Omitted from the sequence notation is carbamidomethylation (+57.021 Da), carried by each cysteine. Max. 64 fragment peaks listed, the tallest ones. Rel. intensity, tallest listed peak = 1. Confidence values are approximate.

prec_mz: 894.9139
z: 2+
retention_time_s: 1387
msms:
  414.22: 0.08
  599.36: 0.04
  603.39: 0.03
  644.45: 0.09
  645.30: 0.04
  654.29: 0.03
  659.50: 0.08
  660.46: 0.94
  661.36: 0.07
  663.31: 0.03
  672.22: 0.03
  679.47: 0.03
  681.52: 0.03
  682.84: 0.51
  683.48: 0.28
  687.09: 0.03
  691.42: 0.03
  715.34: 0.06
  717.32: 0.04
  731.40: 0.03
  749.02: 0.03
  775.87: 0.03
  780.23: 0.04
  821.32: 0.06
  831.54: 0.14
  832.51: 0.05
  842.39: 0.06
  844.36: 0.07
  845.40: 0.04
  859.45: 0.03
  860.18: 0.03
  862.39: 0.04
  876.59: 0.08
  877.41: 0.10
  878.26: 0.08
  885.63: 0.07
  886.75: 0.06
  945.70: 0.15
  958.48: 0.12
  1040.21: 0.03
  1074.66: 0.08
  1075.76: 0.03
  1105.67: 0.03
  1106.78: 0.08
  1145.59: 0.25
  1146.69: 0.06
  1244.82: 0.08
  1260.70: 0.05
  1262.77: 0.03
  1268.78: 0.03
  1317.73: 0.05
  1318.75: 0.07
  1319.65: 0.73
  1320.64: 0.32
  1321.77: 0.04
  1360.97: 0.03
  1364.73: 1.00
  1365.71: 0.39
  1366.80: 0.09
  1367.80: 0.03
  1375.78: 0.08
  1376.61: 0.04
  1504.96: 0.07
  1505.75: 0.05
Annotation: {"y7": 831.54, "y8": 945.70, "y9": 1074.66, "y10": 1145.59, "y11": 1244.82, "y12": 1375.78, "y13": 1504.96, "b3": 414.22, "b5": 644.45, "b6": 715.34, "b7": 844.36, "b8": 958.48, "b11-NH3": 1268.78, "b5 M+1": 645.30, "y7 M+1": 832.51, "b7 M+1": 845.40, "y9 M+1": 1075.76, "y10 M+1": 1146.69, "y12 M+1": 1376.61}
Sequences that fit: {"FHEMVAENPETVTER": "99%"}
Elemental formula: C76H117N21O27S
Mass error: -0.9 ppm
Intensity explained: 20%
Bonds covered: 7 of 14
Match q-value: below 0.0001
Protein: Rqc2 homolog RqcH (rqcH, A0ABT5UPH6)
Location: 191-205
Taxon: Eubacterium limosum
Neutral mass: 1787.813 Da
Residues the ladder does not order: F1-H2, P9-R15

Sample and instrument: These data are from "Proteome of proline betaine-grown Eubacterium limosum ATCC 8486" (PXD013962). The sample derives from Eubacterium limosum. The sample: strain: ATCC 8486; material: cells; medium: defined medium with 50 mM proline betaine; treatment: growth substrate proline betaine. Proteins were cut into peptides with trypsin. Source instrument: Orbitrap Fusion. Fragment masses are of low resolution, good to about 0.5 m/z.